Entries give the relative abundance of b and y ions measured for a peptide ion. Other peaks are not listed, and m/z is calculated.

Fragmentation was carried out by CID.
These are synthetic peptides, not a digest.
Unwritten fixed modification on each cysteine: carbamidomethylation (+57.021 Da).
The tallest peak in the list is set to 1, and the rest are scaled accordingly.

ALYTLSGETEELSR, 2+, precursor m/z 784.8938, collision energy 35
* '1007.464': 1.00 (y9+)
* '920.432': 0.62 (y8+)
* '692.833': 0.36 (y12++)
* '734.368': 0.24 (y6+)
* '562.324': 0.19 (b5+)
* '1120.548': 0.18 (y10+)
* '649.356': 0.17 (b6+)
* '504.236': 0.16 (y9++)
* '504.278': 0.16 (y4+)
* '863.411': 0.15 (y7+)
* '1221.596': 0.15 (y11+)
* '633.320': 0.14 (y5+)
* '1307.637': 0.11 (b12+)
* '449.239': 0.09 (b4+)
* '835.420': 0.09 (b8+)
* '262.151': 0.08 (y2+)
* '375.235': 0.07 (y3+)
* '936.467': 0.06 (b9+)
* '1194.552': 0.06 (b11+)
* '1065.510': 0.06 (b10+)
* '1394.669': 0.04 (b13+)
* '348.192': 0.03 (b3+)
* '706.377': 0.03 (b7+)
* '611.302': 0.02 (y11++)
* '1384.659': 0.02 (y12+)
* '560.778': 0.02 (y10++)
* '432.209': 0.02 (y7++)
* '749.375': 0.01 (y13++)

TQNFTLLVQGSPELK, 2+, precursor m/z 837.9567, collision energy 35
* '758.404': 1.00 (y7+)
* '486.292': 0.99 (y4+)
* '630.346': 0.89 (y6+)
* '857.473': 0.86 (y8+)
* '970.557': 0.83 (y9+)
* '1189.621': 0.76 (b11+)
* '1184.688': 0.53 (y11+)
* '917.509': 0.44 (b8+)
* '1083.641': 0.36 (y10+)
* '573.324': 0.35 (y5+)
* '1045.568': 0.35 (b9+)
* '1445.800': 0.32 (y13+)
* '818.441': 0.25 (b7+)
* '1102.589': 0.25 (b10+)
* '705.357': 0.19 (b6+)
* '1528.801': 0.15 (b14+)
* '1331.757': 0.14 (y12+)
* '491.225': 0.13 (b4+)
* '1415.717': 0.09 (b13+)
* '260.197': 0.06 (y2+)
* '592.273': 0.06 (b5+)
* '344.156': 0.04 (b3+)
* '723.404': 0.04 (y13++)
* '787.433': 0.01 (y14++)
* '389.239': 0.01 (y3+)
* '429.240': 0.01 (y8++)
* '1286.674': 0.01 (b12+)
* '542.324': 0.01 (y10++)
* '666.382': 0.01 (y12++)

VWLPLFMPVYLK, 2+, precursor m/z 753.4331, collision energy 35
* '1107.627': 1.00 (y9+)
* '609.376': 0.41 (b5+)
* '286.155': 0.27 (b2+)
* '399.239': 0.26 (b3+)
* '610.859': 0.20 (y10++)
* '554.317': 0.16 (y9++)
* '1220.711': 0.14 (y10+)
* '619.381': 0.14 (y5+)
* '897.490': 0.06 (y7+)
* '887.485': 0.03 (b7+)
* '1246.669': 0.02 (b10+)
* '423.260': 0.02 (y3+)
* '1359.753': 0.02 (b11+)
* '1010.574': 0.02 (y8+)
* '703.899': 0.02 (y11++)
* '496.292': 0.01 (b4+)
* '1083.606': 0.01 (b9+)
* '505.791': 0.01 (y8++)
* '260.197': 0.01 (y2+)
* '375.715': 0.01 (y6++)
* '449.249': 0.01 (y7++)
* '522.329': 0.01 (y4+)
* '1406.791': 0.01 (y11+)
* '984.538': 0.01 (b8+)

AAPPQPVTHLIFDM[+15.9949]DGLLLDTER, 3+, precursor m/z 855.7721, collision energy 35
* '966.998': 1.00 (b18++)
* '1163.591': 0.97 (y20++)
* '633.320': 0.84 (y5+)
* '746.404': 0.79 (y6+)
* '910.456': 0.73 (b17++)
* '520.236': 0.60 (y4+)
* '952.975': 0.42 (y16++)
* '825.403': 0.38 (b15++)
* '916.510': 0.33 (y8+)
* '1125.641': 0.29 (b11+)
* '1031.537': 0.22 (y9+)
* '405.209': 0.21 (y3+)
* '767.890': 0.20 (b14++)
* '720.837': 0.19 (y12++)
* '1178.572': 0.17 (y10+)
* '1440.667': 0.15 (y12+)
* '563.324': 0.15 (b11++)
* '1131.577': 0.14 (b21++)
* '1081.054': 0.12 (b20++)
* '1293.599': 0.11 (y11+)
* '902.451': 0.11 (y15++)
* '777.379': 0.07 (y13++)
* '589.790': 0.06 (y10++)
* '1196.099': 0.06 (b22++)
* '1272.710': 0.05 (b12+)
* '647.303': 0.04 (y11++)
* '304.162': 0.04 (y2+)
* '465.246': 0.04 (b5+)
* '516.272': 0.04 (y9++)
* '694.372': 0.04 (b13++)
* '1387.737': 0.03 (b13+)
* '661.367': 0.03 (b7+)
* '1115.065': 0.03 (y19++)
* '1012.557': 0.03 (b10+)
* '899.473': 0.02 (b9+)
* '1553.752': 0.02 (y13+)
* '859.488': 0.01 (y7+)
* '373.706': 0.01 (y6++)
* '562.298': 0.01 (b6+)
* '1247.636': 0.01 (y22++)
* '1002.509': 0.01 (y17++)
* '260.622': 0.01 (y4++)
* '450.240': 0.01 (b9++)
* '337.187': 0.01 (b4+)
* '430.248': 0.01 (y7++)
* '1649.799': 0.01 (b15+)
* '1904.942': 0.01 (y16+)
* '1534.772': 0.01 (b14+)
* '240.134': 0.01 (b3+)

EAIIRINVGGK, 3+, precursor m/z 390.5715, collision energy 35
* '372.230': 1.00 (y7++)
* '428.772': 0.40 (y8++)
* '474.267': 0.14 (y5+)
* '261.156': 0.12 (y3+)
* '485.314': 0.09 (y9++)
* '360.224': 0.08 (y4+)
* '587.351': 0.04 (y6+)
* '294.179': 0.02 (y6++)
* '237.637': 0.01 (y5++)
* '201.087': 0.01 (b2+)
* '147.113': 0.01 (y1+)
* '348.724': 0.01 (b6++)
* '512.301': 0.01 (b10++)
* '483.790': 0.01 (b9++)
* '314.171': 0.01 (b3+)
* '180.616': 0.01 (y4++)
* '204.134': 0.01 (y2+)
* '292.182': 0.01 (b5++)
* '427.255': 0.01 (b4+)
* '455.279': 0.01 (b8++)
* '405.745': 0.01 (b7++)
* '583.356': 0.01 (b5+)
* '131.081': 0.01 (y3++)
* '743.452': 0.01 (y7+)

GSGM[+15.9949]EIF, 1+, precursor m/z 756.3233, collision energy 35
* '591.244': 1.00 (b6+)
* '555.248': 0.11 (y4+)
* '478.160': 0.06 (b5+)
* '612.270': 0.03 (y5+)
* '408.213': 0.02 (y3+)
* '349.118': 0.02 (b4+)
* '699.302': 0.01 (y6+)
* '279.170': 0.01 (y2+)

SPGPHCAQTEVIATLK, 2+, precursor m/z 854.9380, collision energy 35
* '762.896': 1.00 (y14++)
* '685.858': 0.45 (y12++)
* '734.385': 0.37 (y13++)
* '1233.651': 0.23 (y11+)
* '1073.620': 0.15 (y10+)
* '1164.510': 0.14 (b11+)
* '811.422': 0.14 (y15++)
* '582.759': 0.12 (b11++)
* '1277.594': 0.11 (b12+)
* '725.343': 0.08 (b14++)
* '1348.631': 0.08 (b13+)
* '707.293': 0.08 (b7+)
* '432.282': 0.07 (y4+)
* '1002.583': 0.06 (y9+)
* '545.366': 0.06 (y5+)
* '1065.442': 0.06 (b10+)
* '639.301': 0.06 (b12++)
* '1449.679': 0.05 (b14+)
* '644.434': 0.05 (y6+)
* '533.225': 0.05 (b10++)
* '874.524': 0.05 (y8+)
* '361.245': 0.04 (y3+)
* '1467.762': 0.04 (y13+)
* '1524.784': 0.03 (y14+)
* '835.352': 0.03 (b8+)
* '1562.763': 0.03 (b15+)
* '674.819': 0.03 (b13++)
* '1370.710': 0.03 (y12+)
* '773.477': 0.03 (y7+)
* '636.256': 0.02 (b6+)
* '936.399': 0.02 (b9+)
* '617.329': 0.01 (y11++)
* '476.225': 0.01 (b5+)
* '781.885': 0.01 (b15++)
* '260.197': 0.01 (y2+)
* '468.703': 0.01 (b9++)
* '418.179': 0.01 (b8++)
* '501.795': 0.01 (y9++)
* '537.314': 0.01 (y10++)
* '339.166': 0.01 (b4+)
* '437.766': 0.01 (y8++)
* '242.114': 0.01 (b3+)